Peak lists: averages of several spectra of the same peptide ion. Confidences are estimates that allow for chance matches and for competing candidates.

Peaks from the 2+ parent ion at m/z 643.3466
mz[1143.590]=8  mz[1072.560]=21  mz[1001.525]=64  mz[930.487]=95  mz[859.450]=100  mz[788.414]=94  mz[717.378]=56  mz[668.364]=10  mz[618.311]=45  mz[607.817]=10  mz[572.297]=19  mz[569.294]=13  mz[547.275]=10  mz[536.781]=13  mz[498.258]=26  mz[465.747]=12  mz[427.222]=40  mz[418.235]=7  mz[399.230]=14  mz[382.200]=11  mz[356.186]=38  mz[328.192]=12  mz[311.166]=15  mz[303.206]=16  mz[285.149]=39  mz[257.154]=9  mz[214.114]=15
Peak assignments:
y2	303.206
y3	418.235
y4	547.275
y5	618.311
y6	717.378
y7	788.414
y8	859.450
y9	930.487
y9++	465.747
y10	1001.525
y11	1072.560
y11++	536.781
y12	1143.590
y12++	572.297
y13++	607.817
b3	214.114
b4	285.149
b5	356.186
b6	427.222
b7	498.258
b8	569.294
b9	668.364
a4	257.154
a5	328.192
a6	399.230
Ranking:
1) AAAAAAAAVAEDKR: very high, 99%
Modified residues: none
Calculated mass: 1284.6786 Da
Intensity explained: 97%

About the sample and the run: Sample organism: Zea mays. The data were collected using CID fragmentation.